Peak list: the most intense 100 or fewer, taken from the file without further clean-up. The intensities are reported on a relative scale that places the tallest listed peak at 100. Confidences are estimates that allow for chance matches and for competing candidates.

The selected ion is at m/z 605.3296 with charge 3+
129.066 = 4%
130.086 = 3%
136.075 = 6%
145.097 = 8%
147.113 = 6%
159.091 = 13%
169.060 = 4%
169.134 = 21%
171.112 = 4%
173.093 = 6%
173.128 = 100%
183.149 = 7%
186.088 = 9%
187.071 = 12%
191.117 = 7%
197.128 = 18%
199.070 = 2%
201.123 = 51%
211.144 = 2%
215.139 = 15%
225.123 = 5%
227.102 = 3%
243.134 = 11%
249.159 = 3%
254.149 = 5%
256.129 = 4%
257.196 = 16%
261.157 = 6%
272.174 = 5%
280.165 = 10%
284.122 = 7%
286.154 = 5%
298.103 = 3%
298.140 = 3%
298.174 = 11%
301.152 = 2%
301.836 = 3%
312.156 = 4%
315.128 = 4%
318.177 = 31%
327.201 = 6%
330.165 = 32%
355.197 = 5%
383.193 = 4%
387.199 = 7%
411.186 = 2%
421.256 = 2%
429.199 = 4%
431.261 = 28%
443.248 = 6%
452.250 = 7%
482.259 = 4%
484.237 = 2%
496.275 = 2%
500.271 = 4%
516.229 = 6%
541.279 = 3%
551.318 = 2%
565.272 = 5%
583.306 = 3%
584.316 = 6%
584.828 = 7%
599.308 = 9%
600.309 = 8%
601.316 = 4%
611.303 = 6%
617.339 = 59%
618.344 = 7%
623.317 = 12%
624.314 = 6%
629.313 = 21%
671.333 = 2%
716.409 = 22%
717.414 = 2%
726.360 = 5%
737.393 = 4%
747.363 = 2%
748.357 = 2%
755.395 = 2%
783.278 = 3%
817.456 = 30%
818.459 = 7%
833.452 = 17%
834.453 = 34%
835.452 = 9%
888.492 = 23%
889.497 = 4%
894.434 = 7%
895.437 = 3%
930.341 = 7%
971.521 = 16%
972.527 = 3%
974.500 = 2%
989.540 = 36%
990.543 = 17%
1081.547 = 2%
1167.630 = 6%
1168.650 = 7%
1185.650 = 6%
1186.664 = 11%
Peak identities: y1 +K at 147.113, y2 +N at 261.157, y3 +G at 318.177, y4 +I at 431.261, y5 +W at 617.339, y6 +V at 716.409, y7 +T at 817.456, y8 +A at 888.492, y9 +T at 989.540, y11 +PV at 1185.650, b2 +SL at 201.123, b3 +E at 330.165, b4 +I at 443.248, b5 +G at 500.271, b6 +E at 629.313, b7 +P at 726.360, y1-NH3 at 130.086, y3-NH3 at 301.152, y9-H2O at 971.521, b3-H2O at 312.156, b5-H2O at 482.259, b6-H2O at 611.303, a2 at 173.128, a6 at 601.316, int(TA-CO) at 145.097, int(GE-H2O) at 169.060, int(PV-CO) at 169.134, int(IG) at 171.112, int(TA) at 173.093, int(GE) at 187.071, int(PV) at 197.128, int(LE-CO) at 215.139, int(LE-H2O) at 225.123, int(EP) at 227.102, int(LE) at 243.134, int(PVT-H2O) at 280.165, int(GEP) at 284.122, int(VW) at 286.154, int(PVT) at 298.174, int(GEPV) at 383.193, int(TVW) at 387.199, int(EIGE) at 429.199, imm. W at 159.091, y5 13C at 618.344, y6 13C at 717.414, y7 13C at 818.459, y8 13C at 889.497, y9-H2O 13C at 972.527, y9 13C at 990.543
Assignment: SLEIGEPVTATVWIGNK (prob. 0.99)
PTMs: none; Theoretical neutral mass: 1812.9622 Da; Precursor mass error: +2.6 ppm; Protein match: Pre-mRNA-processing factor 19 (SMACR_02058, A0A8S8ZQC8); Neutral mass: 1812.967 Da; Residues the ladder does not order: S1-L2
Further peaks fit a co-eluting peptide: GQELLYAGM(ox)PISDVFR (3+, m/z 604.64): b2 at 186.088, b3 at 315.128, y3 at 421.256, y5 at 623.317, y7 at 833.452

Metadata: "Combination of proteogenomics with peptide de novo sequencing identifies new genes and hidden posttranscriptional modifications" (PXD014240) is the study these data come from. The sample was taken from Sordaria macrospora. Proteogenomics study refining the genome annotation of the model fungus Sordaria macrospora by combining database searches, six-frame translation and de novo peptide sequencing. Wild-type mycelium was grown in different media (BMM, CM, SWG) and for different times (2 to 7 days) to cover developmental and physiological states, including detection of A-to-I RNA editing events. Conditions of this sample: strain: R19027 (wild type); genotype: wild type; genome: PRJNA391581; material: mycelium; time: 7 days; medium: BMM liquid medium; method: trypsin digestion, pH 8. Proteins were cut into peptides with trypsin.